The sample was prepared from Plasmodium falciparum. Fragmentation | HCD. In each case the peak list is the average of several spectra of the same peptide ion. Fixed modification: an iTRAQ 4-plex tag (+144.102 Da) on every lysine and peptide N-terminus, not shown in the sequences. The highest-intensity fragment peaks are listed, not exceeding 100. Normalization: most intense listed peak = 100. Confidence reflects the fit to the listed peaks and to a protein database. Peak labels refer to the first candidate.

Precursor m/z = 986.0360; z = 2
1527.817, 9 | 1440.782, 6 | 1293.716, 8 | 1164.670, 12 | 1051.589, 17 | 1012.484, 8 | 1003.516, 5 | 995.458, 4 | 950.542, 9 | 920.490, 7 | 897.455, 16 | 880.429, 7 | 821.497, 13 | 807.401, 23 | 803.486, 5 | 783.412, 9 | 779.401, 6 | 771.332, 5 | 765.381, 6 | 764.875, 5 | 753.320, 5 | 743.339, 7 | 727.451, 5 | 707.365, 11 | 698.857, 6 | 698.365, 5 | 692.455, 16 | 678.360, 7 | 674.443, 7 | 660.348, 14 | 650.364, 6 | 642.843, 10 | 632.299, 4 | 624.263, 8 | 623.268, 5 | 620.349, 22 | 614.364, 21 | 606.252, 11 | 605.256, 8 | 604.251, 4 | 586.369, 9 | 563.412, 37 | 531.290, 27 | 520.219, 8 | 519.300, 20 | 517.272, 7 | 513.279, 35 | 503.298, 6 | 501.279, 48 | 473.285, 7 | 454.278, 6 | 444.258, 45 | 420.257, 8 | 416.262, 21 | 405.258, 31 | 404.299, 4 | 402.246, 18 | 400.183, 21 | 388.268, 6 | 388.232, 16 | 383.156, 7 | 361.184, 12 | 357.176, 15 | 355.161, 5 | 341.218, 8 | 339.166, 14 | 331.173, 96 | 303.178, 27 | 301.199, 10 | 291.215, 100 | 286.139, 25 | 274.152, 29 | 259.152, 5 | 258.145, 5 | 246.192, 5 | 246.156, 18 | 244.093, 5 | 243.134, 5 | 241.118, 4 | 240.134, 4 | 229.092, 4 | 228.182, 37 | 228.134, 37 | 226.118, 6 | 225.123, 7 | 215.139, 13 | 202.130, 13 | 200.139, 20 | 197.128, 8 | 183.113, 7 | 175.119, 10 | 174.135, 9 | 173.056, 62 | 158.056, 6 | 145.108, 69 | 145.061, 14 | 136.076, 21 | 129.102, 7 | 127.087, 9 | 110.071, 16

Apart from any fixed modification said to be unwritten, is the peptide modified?
No modification to report.

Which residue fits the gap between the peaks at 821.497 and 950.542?
The spacing comes out at 129.045. That corresponds to glutamate (E), residue mass 129.043.

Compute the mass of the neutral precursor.
Evaluating 2 × (m/z − 1.00728) gives 1970.057 Da.

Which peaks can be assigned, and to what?
291.215 = y_1+ +K | 563.412 = y_2+ +K | 692.455 = y_3+ +E | 821.497 = y_4+ +E | 950.542 = y_5+ +E | 1051.589 = y_6+ +T | 1164.670 = y_7+ +L | 1293.716 = y_8+ +E | 1440.782 = y_9+ +F | 1527.817 = y_10+ +S | 202.130 = b_1+ +G | 331.173 = b_2+ +E | 444.258 = b_3+ +I | 531.290 = b_4+ +S | 678.360 = b_5+ +F | 807.401 = b_6+ +E | 920.490 = b_7+ +L | 674.443 = y_3-H2O+ | 803.486 = y_4-H2O+ | 513.279 = b_4-H2O+ | 660.348 = b_5-H2O+ | 1003.516 = b_8-H2O+ | 174.135 = a_1+ | 303.178 = a_2+ | 416.262 = a_3+ | 503.298 = a_4+ | 650.364 = a_5+ | 779.401 = a_6+ | 145.108 = whole tag

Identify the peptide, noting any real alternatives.
1) GEISFELTEEEKK (confident)

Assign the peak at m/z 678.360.
What appears at m/z 678.360 is b_5+, namely the first 5 residues (GEISF), charge 1+.

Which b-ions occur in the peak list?
b1, b2, b3, b4, b5, b6 and b7.

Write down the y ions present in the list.
y1, y2, y3, y4, y5, y6, y7, y8, y9 and y10.